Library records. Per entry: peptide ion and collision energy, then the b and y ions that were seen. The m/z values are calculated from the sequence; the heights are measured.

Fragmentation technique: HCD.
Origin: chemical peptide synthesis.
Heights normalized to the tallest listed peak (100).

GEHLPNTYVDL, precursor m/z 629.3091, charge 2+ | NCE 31
132.102 | 37 "y1"
247.129 | 100 "y2"
324.130 | 67 "b3"
346.197 | 9 "y3"
375.182 | 12 "b7(2+)"
437.214 | 86 "b4"
456.714 | 12 "b8(2+)"
534.267 | 3 "b5"
536.277 | 3 "y9(2+)"
648.310 | 15 "b6"
749.358 | 62 "b7"
912.421 | 82 "b8"
1011.489 | 36 "b9"
1126.516 | 18 "b10"

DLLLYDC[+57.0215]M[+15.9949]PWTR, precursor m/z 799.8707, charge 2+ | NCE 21
175.119 | 7 "y1"
229.118 | 30 "b2"
276.167 | 7 "y2"
342.202 | 95 "b3"
455.286 | 52 "b4"
462.246 | 1 "y3"
559.299 | 37 "y4"
572.731 | 7 "y8(2+)"
618.350 | 19 "b5"
629.273 | 34 "y9(2+)"
685.815 | 38 "y10(2+)"
706.334 | 8 "y5"
733.377 | 5 "b6"
866.365 | 18 "y6"
893.407 | 3 "b7"
981.392 | 63 "y7"
1040.443 | 13 "b8"
1144.455 | 100 "y8"
1257.539 | 34 "y9"
1323.575 | 2 "b10"
1370.623 | 3 "y10"
1424.622 | 2 "b11"

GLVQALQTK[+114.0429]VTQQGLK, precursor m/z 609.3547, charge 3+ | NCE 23
147.113 | 6 "y1"
171.113 | 26 "b2"
270.181 | 21 "b3"
337.695 | 3 "y6(2+)"
398.240 | 5 "b4"
445.277 | 3 "y4"
469.277 | 9 "b5"
508.298 | 9 "y8(2+)"
527.306 | 10 "b9(2+)"
558.822 | 20 "y9(2+)"
573.336 | 5 "y5"
576.840 | 5 "b10(2+)"
582.361 | 6 "b6"
622.852 | 11 "y10(2+)"
627.364 | 3 "b11(2+)"
674.383 | 26 "y6"
679.394 | 28 "y11(2+)"
714.912 | 59 "y12(2+)"
755.423 | 6 "b13(2+)"
773.452 | 23 "y7"
778.941 | 100 "y13(2+)"
811.467 | 7 "b8"
828.476 | 97 "y14(2+)"
1053.605 | 3 "b9"
1116.637 | 4 "y9"

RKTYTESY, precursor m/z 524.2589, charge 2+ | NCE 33
182.081 | 92 "y1"
269.113 | 80 "y2"
285.203 | 5 "b2"
390.206 | 10 "b6(2+)"
433.722 | 24 "b7(2+)"
549.314 | 15 "b4"
650.362 | 18 "b5"
779.405 | 100 "b6"
866.437 | 22 "b7"

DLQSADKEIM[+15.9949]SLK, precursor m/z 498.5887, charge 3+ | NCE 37
147.113 | 100 "y1"
229.118 | 56 "b2"
260.197 | 33 "y2"
347.229 | 39 "y3"
357.177 | 6 "b3"
432.747 | 22 "y7(2+)"
444.209 | 6 "b4"
490.260 | 28 "y8(2+)"
494.264 | 39 "y4"
525.779 | 17 "y9(2+)"
569.295 | 61 "y10(2+)"
607.348 | 33 "y5"
633.324 | 6 "y11(2+)"
736.391 | 44 "y6"
864.486 | 17 "y7"
979.513 | 17 "y8"
1050.550 | 11 "y9"

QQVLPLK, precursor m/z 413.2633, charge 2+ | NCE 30
147.113 | 42 "y1"
257.124 | 4 "b2"
260.197 | 14 "y2"
356.193 | 4 "b3"
357.250 | 100 "y3"
469.277 | 3 "b4"
470.334 | 25 "y4"
569.402 | 18 "y5"
697.461 | 2 "y6"

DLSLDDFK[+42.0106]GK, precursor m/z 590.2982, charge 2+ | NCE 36
147.113 | 4 "y1"
204.134 | 27 "y2"
229.118 | 70 "b2"
316.150 | 31 "b3"
374.240 | 65 "y3"
521.308 | 44 "y4"
636.335 | 37 "y5"
751.362 | 100 "y6"
864.446 | 37 "y7"
951.478 | 80 "y8"

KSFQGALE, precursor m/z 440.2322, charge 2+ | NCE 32
148.060 | 100 "y1"
216.134 | 3 "b2"
246.134 | 5 "b4(2+)"
261.145 | 28 "y2"
274.645 | 5 "b5(2+)"
491.261 | 6 "b4"
548.283 | 25 "b5"
619.320 | 45 "b6"
732.404 | 11 "b7"

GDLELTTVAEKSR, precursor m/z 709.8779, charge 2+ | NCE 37
173.056 | 4 "b2"
175.119 | 10 "y1"
262.151 | 7 "y2"
286.140 | 36 "b3"
345.201 | 1 "y6(2+)"
390.246 | 19 "y3"
395.725 | 3 "y7(2+)"
415.182 | 21 "b4"
446.248 | 4 "y8(2+)"
502.790 | 4 "y9(2+)"
519.289 | 12 "y4"
528.266 | 3 "b5"
567.312 | 1 "y10(2+)"
590.326 | 43 "y5"
623.854 | 1 "y11(2+)"
629.314 | 1 "b6"
689.394 | 32 "y6"
790.442 | 58 "y7"
891.489 | 100 "y8"
1004.573 | 53 "y9"
1133.616 | 18 "y10"
1246.700 | 1 "y11"

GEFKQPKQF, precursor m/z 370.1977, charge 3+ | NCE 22
166.086 | 21 "y1"
187.071 | 46 "b2"
260.150 | 8 "y4(2+)"
294.145 | 7 "y2"
295.650 | 5 "b5(2+)"
324.179 | 1 "y5(2+)"
334.140 | 2 "b3"
388.227 | 11 "y6(2+)"
422.240 | 7 "y3"
461.761 | 100 "y7(2+)"
472.253 | 27 "b8(2+)"
519.293 | 41 "y4"
526.282 | 1 "y8(2+)"
590.293 | 10 "b5"
647.351 | 11 "y5"
775.446 | 1 "y6"
815.441 | 9 "b7"

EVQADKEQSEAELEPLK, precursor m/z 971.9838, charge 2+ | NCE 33
147.113 | 17 "y1"
229.118 | 5 "b2"
260.197 | 11 "y2"
357.177 | 14 "b3"
357.250 | 100 "y3"
428.214 | 5 "b4"
486.292 | 12 "y4"
543.241 | 6 "b5"
599.376 | 11 "y5"
608.278 | 3 "b11(2+)"
672.799 | 6 "b12(2+)"
700.867 | 8 "y12(2+)"
728.419 | 5 "y6"
758.380 | 5 "y13(2+)"
793.899 | 6 "y14(2+)"
799.456 | 8 "y7"
800.378 | 9 "b7"
857.928 | 11 "y15(2+)"
907.463 | 8 "y16(2+)"
1015.531 | 17 "y9"
1143.589 | 11 "y10"
1215.549 | 5 "b11"
1272.632 | 22 "y11"
1344.591 | 5 "b12"
1400.727 | 8 "y12"
1457.675 | 3 "b13"
1515.754 | 6 "y13"

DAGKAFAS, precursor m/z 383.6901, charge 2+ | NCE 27
106.050 | 54 "y1"
177.087 | 16 "y2"
187.071 | 38 "b2"
244.093 | 2 "b3"
295.650 | 1 "b6(2+)"
324.155 | 2 "y3"
326.177 | 4 "y7(2+)"
331.169 | 4 "b7(2+)"
372.188 | 4 "b4"
395.193 | 2 "y4"
443.225 | 9 "b5"
580.309 | 100 "y6"
590.293 | 26 "b6"
651.346 | 4 "y7"
661.330 | 21 "b7"

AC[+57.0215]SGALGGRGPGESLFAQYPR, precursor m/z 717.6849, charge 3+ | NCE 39
175.119 | 25 "y1"
232.075 | 42 "b2"
272.172 | 38 "y2"
319.107 | 2 "b3"
376.129 | 12 "b4"
435.235 | 21 "y3"
447.166 | 4 "b5"
563.294 | 20 "y4"
632.820 | 3 "y11(2+)"
634.331 | 40 "y5"
661.330 | 1 "y12(2+)"
739.381 | 4 "y13(2+)"
759.362 | 3 "b16(2+)"
767.892 | 10 "y14(2+)"
781.399 | 47 "y6"
796.402 | 66 "y15(2+)"
830.394 | 4 "b9"
852.944 | 52 "y16(2+)"
887.415 | 2 "b10"
888.463 | 20 "y17(2+)"
894.483 | 14 "y7"
916.974 | 47 "y18(2+)"
960.490 | 100 "y19(2+)"
981.515 | 34 "y8"
1110.558 | 6 "y9"
1167.579 | 7 "y10"
1170.532 | 2 "b13"
1264.632 | 21 "y11"
1321.654 | 35 "y12"
1517.717 | 2 "b16"
1534.776 | 2 "y14"

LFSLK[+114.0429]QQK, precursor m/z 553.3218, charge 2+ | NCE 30
147.113 | 8 "y1"
261.160 | 26 "b2"
275.171 | 3 "y2"
348.192 | 9 "b3"
379.730 | 3 "y5(2+)"
403.230 | 8 "y3"
423.246 | 12 "y6(2+)"
496.780 | 20 "y7(2+)"
645.368 | 23 "y4"
703.414 | 2 "b5"
758.452 | 15 "y5"
831.472 | 1 "b6"
845.484 | 100 "y6"
959.531 | 1 "b7"
992.552 | 15 "y7"